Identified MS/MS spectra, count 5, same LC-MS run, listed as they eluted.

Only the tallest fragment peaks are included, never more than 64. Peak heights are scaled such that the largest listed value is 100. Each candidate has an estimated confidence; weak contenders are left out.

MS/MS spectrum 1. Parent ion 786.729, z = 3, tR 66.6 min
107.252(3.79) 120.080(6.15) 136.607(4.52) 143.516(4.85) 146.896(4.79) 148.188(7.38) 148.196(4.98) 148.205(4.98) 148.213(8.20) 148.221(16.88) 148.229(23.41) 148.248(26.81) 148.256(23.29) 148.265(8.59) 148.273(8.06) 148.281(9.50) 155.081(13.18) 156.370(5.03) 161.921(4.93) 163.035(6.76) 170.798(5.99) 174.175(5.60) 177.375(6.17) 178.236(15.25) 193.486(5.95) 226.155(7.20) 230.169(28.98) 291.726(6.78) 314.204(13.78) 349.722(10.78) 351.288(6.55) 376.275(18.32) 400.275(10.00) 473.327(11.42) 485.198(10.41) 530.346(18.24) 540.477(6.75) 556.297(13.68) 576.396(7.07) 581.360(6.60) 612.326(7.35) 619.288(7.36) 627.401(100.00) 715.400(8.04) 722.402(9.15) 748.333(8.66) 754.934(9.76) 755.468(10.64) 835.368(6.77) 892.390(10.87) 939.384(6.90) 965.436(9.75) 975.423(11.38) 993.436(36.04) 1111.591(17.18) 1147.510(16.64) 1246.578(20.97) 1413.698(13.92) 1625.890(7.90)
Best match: (tmt)-MEEESGTPGVPSGN(deam)GAPGPK(tmt) isolated at M+1 - 0.90
Mods: a TMT 6/10/11-plex tag on the N-terminus, deamidation on N14 and a TMT 6/10/11-plex tag on K20; Theoretical neutral mass: 2356.1622 Da
Identified fragments:
107.252(3.79)[none] 120.080(6.15)[none] 136.607(4.52)[none] 143.516(4.85)[none] 146.896(4.79)[none] 148.188(7.38)[none] 148.196(4.98)[none] 148.205(4.98)[none] 148.213(8.20)[none] 148.221(16.88)[none] 148.229(23.41)[none] 148.248(26.81)[none] 148.256(23.29)[none] 148.265(8.59)[none] 148.273(8.06)[none] 148.281(9.50)[none] 155.081(13.18)[int. PG] 156.370(5.03)[none] 161.921(4.93)[none] 163.035(6.76)[none] 170.798(5.99)[none] 174.175(5.60)[none] 177.375(6.17)[none] 178.236(15.25)[none] 193.486(5.95)[none] 226.155(7.20)[none] 230.169(28.98)[tag ion] 291.726(6.78)[none] 314.204(13.78)[y4 2+] 349.722(10.78)[y5 2+] 351.288(6.55)[none] 376.275(18.32)[y1] 400.275(10.00)[none] 473.327(11.42)[y2] 485.198(10.41)[int. PSGN(deam)GA] 530.346(18.24)[y3] 540.477(6.75)[none] 556.297(13.68)[y10 2+] 576.396(7.07)[none] 581.360(6.60)[none] 612.326(7.35)[none] 619.288(7.36)[b3] 627.401(100.00)[y4] 715.400(8.04)[none] 722.402(9.15)[none] 748.333(8.66)[b4] 754.934(9.76)[none] 755.468(10.64)[none] 835.368(6.77)[b5] 892.390(10.87)[b6] 939.384(6.90)[none] 965.436(9.75)[a7] 975.423(11.38)[b7-H2O] 993.436(36.04)[b7] 1111.591(17.18)[y10] 1147.510(16.64)[b9] 1246.578(20.97)[b10] 1413.698(13.92)[none] 1625.890(7.90)[none]

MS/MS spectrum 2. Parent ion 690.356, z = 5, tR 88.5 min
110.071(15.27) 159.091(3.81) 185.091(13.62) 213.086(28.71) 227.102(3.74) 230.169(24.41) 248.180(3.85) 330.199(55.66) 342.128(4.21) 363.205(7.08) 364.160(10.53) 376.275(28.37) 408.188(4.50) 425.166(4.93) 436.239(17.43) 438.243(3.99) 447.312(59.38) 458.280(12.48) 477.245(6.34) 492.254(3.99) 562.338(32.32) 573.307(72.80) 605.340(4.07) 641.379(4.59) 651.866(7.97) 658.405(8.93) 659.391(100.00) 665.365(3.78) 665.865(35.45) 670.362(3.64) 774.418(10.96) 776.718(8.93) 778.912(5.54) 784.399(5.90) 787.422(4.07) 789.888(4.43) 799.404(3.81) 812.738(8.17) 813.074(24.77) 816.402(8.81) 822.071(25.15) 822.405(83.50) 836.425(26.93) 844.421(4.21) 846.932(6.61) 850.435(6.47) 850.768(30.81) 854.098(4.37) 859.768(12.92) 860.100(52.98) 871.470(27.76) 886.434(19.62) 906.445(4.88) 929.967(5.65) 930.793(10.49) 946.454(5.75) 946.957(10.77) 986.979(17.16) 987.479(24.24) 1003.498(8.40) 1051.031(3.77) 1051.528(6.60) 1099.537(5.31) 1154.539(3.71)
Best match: IDDPTDSK(tmt)PEDWDK(tmt)PEHIPDPDAK(tmt) - 0.90
Mods: a TMT 6/10/11-plex tag on K8, a TMT 6/10/11-plex tag on K14 and a TMT 6/10/11-plex tag on K24; Theoretical neutral mass: 3446.7450 Da
Identified fragments:
110.071(15.27)[imm. H] 159.091(3.81)[imm. W] 185.091(13.62)[none] 213.086(28.71)[none] 227.102(3.74)[none] 230.169(24.41)[tag ion] 248.180(3.85)[none] 330.199(55.66)[y4 2+] 342.128(4.21)[int. PED] 363.205(7.08)[none] 364.160(10.53)[int. PEH] 376.275(28.37)[y1] 408.188(4.50)[none] 425.166(4.93)[int. PDPD] 436.239(17.43)[y6 2+] 438.243(3.99)[none] 447.312(59.38)[y2] 458.280(12.48)[none] 477.245(6.34)[int. PEHI] 492.254(3.99)[none] 562.338(32.32)[y3] 573.307(72.80)[none] 605.340(4.07)[none] 641.379(4.59)[y4-H2O] 651.866(7.97)[none] 658.405(8.93)[none] 659.391(100.00)[y4] 665.365(3.78)[none] 665.865(35.45)[none] 670.362(3.64)[none] 774.418(10.96)[y5] 776.718(8.93)[none] 778.912(5.54)[none] 784.399(5.90)[none] 787.422(4.07)[none] 789.888(4.43)[none] 799.404(3.81)[none] 812.738(8.17)[none] 813.074(24.77)[none] 816.402(8.81)[none] 822.071(25.15)[b17 3+] 822.405(83.50)[none] 836.425(26.93)[none] 844.421(4.21)[none] 846.932(6.61)[none] 850.435(6.47)[none] 850.768(30.81)[none] 854.098(4.37)[none] 859.768(12.92)[b18 3+] 860.100(52.98)[none] 871.470(27.76)[y6] 886.434(19.62)[none] 906.445(4.88)[none] 929.967(5.65)[none] 930.793(10.49)[none] 946.454(5.75)[none] 946.957(10.77)[none] 986.979(17.16)[none] 987.479(24.24)[none] 1003.498(8.40)[none] 1051.031(3.77)[b14 2+] 1051.528(6.60)[b14 2+ 13C] 1099.537(5.31)[none] 1154.539(3.71)[none]

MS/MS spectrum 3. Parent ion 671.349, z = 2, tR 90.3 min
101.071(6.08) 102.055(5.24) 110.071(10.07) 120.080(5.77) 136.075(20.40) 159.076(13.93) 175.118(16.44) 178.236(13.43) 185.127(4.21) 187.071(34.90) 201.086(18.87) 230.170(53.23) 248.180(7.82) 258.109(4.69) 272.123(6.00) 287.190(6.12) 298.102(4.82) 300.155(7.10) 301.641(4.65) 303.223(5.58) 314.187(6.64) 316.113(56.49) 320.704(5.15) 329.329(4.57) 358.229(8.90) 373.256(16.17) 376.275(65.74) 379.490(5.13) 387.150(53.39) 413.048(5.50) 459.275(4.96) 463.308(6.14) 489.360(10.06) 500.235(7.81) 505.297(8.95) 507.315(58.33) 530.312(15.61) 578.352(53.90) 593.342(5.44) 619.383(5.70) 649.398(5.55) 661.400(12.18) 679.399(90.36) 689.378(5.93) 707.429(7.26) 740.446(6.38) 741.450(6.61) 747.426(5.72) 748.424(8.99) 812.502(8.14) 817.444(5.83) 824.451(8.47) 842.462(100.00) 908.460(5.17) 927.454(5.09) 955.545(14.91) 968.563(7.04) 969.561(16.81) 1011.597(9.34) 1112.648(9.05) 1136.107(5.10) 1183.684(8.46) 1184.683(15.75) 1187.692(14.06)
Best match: DAEALYTAMK(tmt) - 0.99
Mods: a TMT 6/10/11-plex tag on K10; Theoretical neutral mass: 1340.6849 Da
Identified fragments:
101.071(6.08)[none] 102.055(5.24)[imm. E] 110.071(10.07)[none] 120.080(5.77)[none] 136.075(20.40)[imm. Y] 159.076(13.93)[a2] 175.118(16.44)[none] 178.236(13.43)[none] 185.127(4.21)[int. AL] 187.071(34.90)[b2] 201.086(18.87)[int. AE] 230.170(53.23)[tag ion] 248.180(7.82)[none] 258.109(4.69)[none] 272.123(6.00)[int. AEA] 287.190(6.12)[none] 298.102(4.82)[b3-H2O] 300.155(7.10)[none] 301.641(4.65)[none] 303.223(5.58)[none] 314.187(6.64)[none] 316.113(56.49)[b3] 320.704(5.15)[none] 329.329(4.57)[none] 358.229(8.90)[none] 373.256(16.17)[none] 376.275(65.74)[y1] 379.490(5.13)[none] 387.150(53.39)[b4] 413.048(5.50)[none] 459.275(4.96)[none] 463.308(6.14)[none] 489.360(10.06)[none] 500.235(7.81)[b5] 505.297(8.95)[none] 507.315(58.33)[y2] 530.312(15.61)[none] 578.352(53.90)[y3] 593.342(5.44)[none] 619.383(5.70)[none] 649.398(5.55)[none] 661.400(12.18)[none] 679.399(90.36)[y4] 689.378(5.93)[none] 707.429(7.26)[none] 740.446(6.38)[none] 741.450(6.61)[none] 747.426(5.72)[none] 748.424(8.99)[none] 812.502(8.14)[none] 817.444(5.83)[none] 824.451(8.47)[y5-H2O] 842.462(100.00)[y5] 908.460(5.17)[none] 927.454(5.09)[none] 955.545(14.91)[y6] 968.563(7.04)[none] 969.561(16.81)[none] 1011.597(9.34)[none] 1112.648(9.05)[none] 1136.107(5.10)[none] 1183.684(8.46)[none] 1184.683(15.75)[none] 1187.692(14.06)[none]

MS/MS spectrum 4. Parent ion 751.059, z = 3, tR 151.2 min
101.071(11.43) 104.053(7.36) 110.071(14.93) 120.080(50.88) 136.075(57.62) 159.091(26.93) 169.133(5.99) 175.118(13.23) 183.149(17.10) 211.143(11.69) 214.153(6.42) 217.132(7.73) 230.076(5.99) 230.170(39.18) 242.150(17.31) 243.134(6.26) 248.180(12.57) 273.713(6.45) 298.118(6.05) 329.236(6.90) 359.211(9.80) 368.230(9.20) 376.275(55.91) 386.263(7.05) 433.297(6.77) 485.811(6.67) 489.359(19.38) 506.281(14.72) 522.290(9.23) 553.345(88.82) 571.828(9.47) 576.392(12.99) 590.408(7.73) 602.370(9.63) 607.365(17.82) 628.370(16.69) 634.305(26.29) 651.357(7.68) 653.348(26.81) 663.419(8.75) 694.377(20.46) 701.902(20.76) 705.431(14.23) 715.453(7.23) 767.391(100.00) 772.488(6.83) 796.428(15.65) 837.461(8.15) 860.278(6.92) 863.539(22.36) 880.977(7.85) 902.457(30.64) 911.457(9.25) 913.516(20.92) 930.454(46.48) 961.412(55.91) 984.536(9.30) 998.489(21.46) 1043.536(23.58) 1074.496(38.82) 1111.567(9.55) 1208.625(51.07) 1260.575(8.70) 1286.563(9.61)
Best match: (tmt)-EFFNYLPLSN(deam)QDPAPIR - 0.98
Mods: a TMT 6/10/11-plex tag on the N-terminus and deamidation on N10; Theoretical neutral mass: 2250.1524 Da
Identified fragments:
101.071(11.43)[imm. Q] 104.053(7.36)[none] 110.071(14.93)[none] 120.080(50.88)[imm. F] 136.075(57.62)[imm. Y] 159.091(26.93)[none] 169.133(5.99)[none] 175.118(13.23)[y1] 183.149(17.10)[int. LP-CO] 211.143(11.69)[int. LP] 214.153(6.42)[none] 217.132(7.73)[none] 230.076(5.99)[none] 230.170(39.18)[tag ion] 242.150(17.31)[none] 243.134(6.26)[none] 248.180(12.57)[none] 273.713(6.45)[none] 298.118(6.05)[none] 329.236(6.90)[none] 359.211(9.80)[b1] 368.230(9.20)[y3-NH3] 376.275(55.91)[none] 386.263(7.05)[none] 433.297(6.77)[none] 485.811(6.67)[none] 489.359(19.38)[none] 506.281(14.72)[b2] 522.290(9.23)[none] 553.345(88.82)[y5] 571.828(9.47)[none] 576.392(12.99)[none] 590.408(7.73)[none] 602.370(9.63)[none] 607.365(17.82)[none] 628.370(16.69)[none] 634.305(26.29)[none] 651.357(7.68)[none] 653.348(26.81)[b3] 663.419(8.75)[none] 694.377(20.46)[none] 701.902(20.76)[none] 705.431(14.23)[none] 715.453(7.23)[none] 767.391(100.00)[b4] 772.488(6.83)[none] 796.428(15.65)[y7] 837.461(8.15)[none] 860.278(6.92)[none] 863.539(22.36)[none] 880.977(7.85)[none] 902.457(30.64)[a5] 911.457(9.25)[y8] 913.516(20.92)[none] 930.454(46.48)[b5] 961.412(55.91)[none] 984.536(9.30)[none] 998.489(21.46)[y9] 1043.536(23.58)[b6] 1074.496(38.82)[none] 1111.567(9.55)[y10] 1208.625(51.07)[y11] 1260.575(8.70)[none] 1286.563(9.61)[none]

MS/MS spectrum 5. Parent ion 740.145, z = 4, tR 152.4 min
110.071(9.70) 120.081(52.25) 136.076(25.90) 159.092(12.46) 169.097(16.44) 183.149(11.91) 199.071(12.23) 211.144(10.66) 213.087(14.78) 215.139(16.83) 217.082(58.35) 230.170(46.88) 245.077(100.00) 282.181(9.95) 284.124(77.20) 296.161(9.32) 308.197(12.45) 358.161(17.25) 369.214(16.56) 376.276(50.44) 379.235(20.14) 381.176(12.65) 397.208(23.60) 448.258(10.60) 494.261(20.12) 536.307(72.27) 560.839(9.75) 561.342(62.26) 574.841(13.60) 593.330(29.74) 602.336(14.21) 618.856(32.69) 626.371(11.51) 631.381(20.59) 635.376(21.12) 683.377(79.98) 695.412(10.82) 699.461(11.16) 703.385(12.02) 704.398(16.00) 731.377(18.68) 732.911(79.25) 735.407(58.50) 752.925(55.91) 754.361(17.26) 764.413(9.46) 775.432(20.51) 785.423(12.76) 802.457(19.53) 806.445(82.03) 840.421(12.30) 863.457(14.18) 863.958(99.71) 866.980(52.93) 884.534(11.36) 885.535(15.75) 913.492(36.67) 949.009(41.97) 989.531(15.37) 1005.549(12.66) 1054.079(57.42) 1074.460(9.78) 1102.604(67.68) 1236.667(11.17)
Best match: DELPADLPPLAVDFVEDK(tmt)EVC(cam)K(tmt) - 0.99
Mods: a TMT 6/10/11-plex tag on K18, carbamidomethylation on C21 and a TMT 6/10/11-plex tag on K22; Theoretical neutral mass: 2956.5509 Da
Identified fragments:
110.071(9.70)[none] 120.081(52.25)[imm. F] 136.076(25.90)[none] 159.092(12.46)[none] 169.097(16.44)[int. PA] 183.149(11.91)[int. LP-CO] 199.071(12.23)[none] 211.144(10.66)[int. LP] 213.087(14.78)[none] 215.139(16.83)[none] 217.082(58.35)[a2] 230.170(46.88)[tag ion] 245.077(100.00)[b2] 282.181(9.95)[int. LPA] 284.124(77.20)[int. PAD] 296.161(9.32)[none] 308.197(12.45)[int. LPP] 358.161(17.25)[b3] 369.214(16.56)[none] 376.276(50.44)[y1] 379.235(20.14)[int. PPLA] 381.176(12.65)[none] 397.208(23.60)[int. LPAD] 448.258(10.60)[none] 494.261(20.12)[int. PADLP] 536.307(72.27)[y2] 560.839(9.75)[none] 561.342(62.26)[y5 2+] 574.841(13.60)[none] 593.330(29.74)[int. PPLAVD] 602.336(14.21)[int. EDK(tmt)] 618.856(32.69)[y6 2+] 626.371(11.51)[none] 631.381(20.59)[none] 635.376(21.12)[y3] 683.377(79.98)[y7 2+] 695.412(10.82)[none] 699.461(11.16)[none] 703.385(12.02)[none] 704.398(16.00)[none] 731.377(18.68)[int. EDK(tmt)E] 732.911(79.25)[y8 2+] 735.407(58.50)[y15 3+] 752.925(55.91)[none] 754.361(17.26)[b7] 764.413(9.46)[y4] 775.432(20.51)[none] 785.423(12.76)[none] 802.457(19.53)[none] 806.445(82.03)[y9 2+] 840.421(12.30)[none] 863.457(14.18)[none] 863.958(99.71)[y10 2+] 866.980(52.93)[none] 884.534(11.36)[none] 885.535(15.75)[none] 913.492(36.67)[y11 2+] 949.009(41.97)[y12 2+] 989.531(15.37)[none] 1005.549(12.66)[y13 2+] 1054.079(57.42)[y14 2+] 1074.460(9.78)[none] 1102.604(67.68)[y15 2+] 1236.667(11.17)[none]

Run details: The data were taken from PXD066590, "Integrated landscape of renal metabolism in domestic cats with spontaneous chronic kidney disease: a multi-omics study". The sample is from Felis catus. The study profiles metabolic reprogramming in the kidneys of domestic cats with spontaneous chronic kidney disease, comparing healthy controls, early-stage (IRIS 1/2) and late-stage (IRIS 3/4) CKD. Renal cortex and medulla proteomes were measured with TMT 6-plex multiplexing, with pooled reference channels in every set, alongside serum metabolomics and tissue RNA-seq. Tissue bead-beaten in RIPA, spiked with beta-lactoglobulin, reduced, alkylated, acetone precipitated, trypsin/Lys-C digested, TMT 6-plex labelled, pooled, RP and SCX cleaned; nanoLC-MS/MS on Orbitrap Fusion Lumos, three injections per TMT set. The sample: material: kidney cortex. Enzyme used for proteolysis: trypsin. Instrument of acquisition: Orbitrap Fusion Lumos.